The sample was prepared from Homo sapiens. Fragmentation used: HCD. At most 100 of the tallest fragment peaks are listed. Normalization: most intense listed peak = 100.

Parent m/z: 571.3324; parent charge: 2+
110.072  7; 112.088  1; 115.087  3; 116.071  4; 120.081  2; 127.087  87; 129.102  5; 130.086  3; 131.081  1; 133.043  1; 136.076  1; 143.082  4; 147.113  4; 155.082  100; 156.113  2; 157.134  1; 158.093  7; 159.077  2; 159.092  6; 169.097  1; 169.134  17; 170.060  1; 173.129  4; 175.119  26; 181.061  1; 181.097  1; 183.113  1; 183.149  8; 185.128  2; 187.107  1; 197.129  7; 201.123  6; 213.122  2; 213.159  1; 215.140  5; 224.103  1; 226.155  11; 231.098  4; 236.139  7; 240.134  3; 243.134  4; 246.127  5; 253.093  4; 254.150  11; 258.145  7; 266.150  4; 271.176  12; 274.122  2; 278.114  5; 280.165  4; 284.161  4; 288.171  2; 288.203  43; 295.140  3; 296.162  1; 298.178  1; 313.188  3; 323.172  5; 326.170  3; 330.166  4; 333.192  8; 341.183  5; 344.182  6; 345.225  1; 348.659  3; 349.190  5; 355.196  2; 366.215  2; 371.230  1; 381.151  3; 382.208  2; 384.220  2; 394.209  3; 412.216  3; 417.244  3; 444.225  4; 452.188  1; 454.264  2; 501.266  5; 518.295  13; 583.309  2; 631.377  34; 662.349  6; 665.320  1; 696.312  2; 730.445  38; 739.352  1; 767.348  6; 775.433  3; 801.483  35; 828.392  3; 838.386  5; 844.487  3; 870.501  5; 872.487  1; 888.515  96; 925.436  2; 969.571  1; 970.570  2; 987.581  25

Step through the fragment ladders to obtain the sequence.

Taking the precursor at m/z 571.3324 with its charge of 2+, we get a neutral mass of 1140.650 Da.

y ladder, starting at 19.018 for water plus a proton, read from the C-terminus:
y1 175.119: +156.101 = R
y2 288.203: +113.084 = L/I
y3 417.244: +129.041 = E
y4 518.295: +101.051 = T
y5 631.377: +113.082 = L/I
y6 730.445: +99.068 = V
y7 801.483: +71.038 = A
y8 888.515: +87.032 = S
y9 987.581: +99.066 = V
The last y ion falls 154.08 short of MH+, which corresponds to a gap that may be G + P (this step gives no order)

Reading the b ions from the N-terminus, with a proton (1.007) as the start:
b2 155.082: +154.075 = a gap that may be G + P (this step gives no order)
b3 254.150: +99.068 = V
b4 341.183: +87.033 = S
b5 412.216: +71.033 = A

Together the steps give [gap 154.075]VSAVLTELR, with each open stretch written as its mass. Leu and Ile weigh the same, so both are written L.

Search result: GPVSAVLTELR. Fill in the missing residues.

GP accounts for the 154.075 gap (calc. 154.074).
Whole peptide: calculated 1140.650 Da, measured 1140.650.

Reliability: firm
Peak identities: 112.088: immonium R-NH3; 127.087: a2; 131.081: internal SA-CO; 155.082: b2; 158.093: y1-NH3; 159.077: internal SA; 169.097: internal VS-H2O; 169.134: internal PV-CO; 175.119: y1; 187.107: internal VS; 197.129: internal PV; 213.159: internal VL; 215.140: internal LT; 226.155: a3; 231.098: internal TE; 236.139: b3-H2O; 240.134: internal VSA-H2O; 243.134: internal EL; 254.150: b3; 258.145: internal VSA; 266.150: internal PVS-H2O; 271.176: y2-NH3; 284.161: internal PVS; 288.203: y2; 313.188: a4; 323.172: b4-H2O; 326.170: internal LTE-H2O; 341.183: b4; 344.182: internal LTE; 355.196: internal PVSA; 371.230: internal SAVL; 394.209: b5-H2O; 412.216: b5; 417.244: y3; 454.264: internal PVSAV; 501.266: y4-NH3; 518.295: y4; 631.377: y5; 730.445: y6; 801.483: y7; 870.501: y8-H2O; 888.515: y8; 969.571: y9-H2O; 987.581: y9
Likely interfering peptide: C[+57.0215]LIHDGAAPISLEWK/3 at m/z 570.63, with 147.113: y1; 274.122: b2; 333.192: y2; 662.349: y5; 696.312: b6; 767.348: b7; 775.433: y6; 838.386: b8; 872.487: y7